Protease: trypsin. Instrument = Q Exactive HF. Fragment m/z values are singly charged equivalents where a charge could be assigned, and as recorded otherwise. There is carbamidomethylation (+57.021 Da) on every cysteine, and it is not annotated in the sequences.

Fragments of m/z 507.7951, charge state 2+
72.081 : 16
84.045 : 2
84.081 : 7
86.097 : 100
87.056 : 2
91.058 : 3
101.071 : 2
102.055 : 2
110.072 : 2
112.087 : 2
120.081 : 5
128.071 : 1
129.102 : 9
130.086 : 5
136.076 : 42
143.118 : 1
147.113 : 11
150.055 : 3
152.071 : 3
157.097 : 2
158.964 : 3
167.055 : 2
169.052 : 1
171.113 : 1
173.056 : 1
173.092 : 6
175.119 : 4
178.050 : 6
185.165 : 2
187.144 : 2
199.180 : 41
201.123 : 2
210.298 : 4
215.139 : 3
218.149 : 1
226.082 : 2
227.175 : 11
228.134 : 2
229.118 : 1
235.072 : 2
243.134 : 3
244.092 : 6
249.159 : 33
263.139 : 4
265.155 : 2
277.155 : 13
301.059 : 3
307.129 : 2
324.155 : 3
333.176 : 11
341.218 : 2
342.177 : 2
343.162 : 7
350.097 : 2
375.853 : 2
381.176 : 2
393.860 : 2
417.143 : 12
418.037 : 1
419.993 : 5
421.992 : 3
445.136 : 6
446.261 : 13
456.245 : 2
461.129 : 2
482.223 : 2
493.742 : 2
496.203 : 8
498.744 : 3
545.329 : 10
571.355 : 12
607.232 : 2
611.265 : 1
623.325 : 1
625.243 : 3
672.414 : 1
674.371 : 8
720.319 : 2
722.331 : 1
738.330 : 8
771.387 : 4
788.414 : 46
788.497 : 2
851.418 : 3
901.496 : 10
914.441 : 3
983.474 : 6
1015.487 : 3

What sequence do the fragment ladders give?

Precursor m/z 507.7951, charge 2+, neutral mass 1013.576 Da.

y series, C-terminal residue first, counted from water plus a proton (19.018):
y1 147.113: +128.095 = K
y 333.176: +186.063 = maybe W, or A + D, or E + G; order not shown
y 446.261: +113.085 = L/I
y 545.329: +99.068 = V
y 674.371: +129.042 = E
y 788.414: +114.043 = N
y 901.496: +113.082 = L/I
How far from the last y ion to MH+? 113.09 = L/I

The b ions, taken from the N-terminus, build up from a proton (1.007):
b2 227.175: +226.168 = perhaps L/I + L/I
b3 341.218: +114.043 = N

Sequence with mass gaps: LLNEVL<186.063>K. Mass does not tell L from I, so L stands for either.

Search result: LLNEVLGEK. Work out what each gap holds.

186.063: GE, 186.064 by calculation
Peptide mass: 1013.576 Da (calculated).

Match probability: 0.99
Peak annotations:
- imm V, 72.081
- imm E-H2O, 84.045
- imm K-NH3, 84.081
- imm L/I, 86.097
- imm N, 87.056
- imm E, 102.055
- y1-H2O, 129.102
- y1-NH3, 130.086
- int(LG-CO), 143.118
- y1, 147.113
- int(LG), 171.113
- a2, 199.180
- int(EV-CO), 201.123
- int(NE-H2O), 226.082
- b2, 227.175
- int(LN), 228.134
- int(EV), 229.118
- int(NE), 244.092
- y3, 333.176
- b3, 341.218
- int(NEV), 343.162
- y4, 446.261
- int(LNEV), 456.245
- y5, 545.329
- y6, 674.371
- y7-NH3, 771.387
- y7, 788.414
- y8, 901.496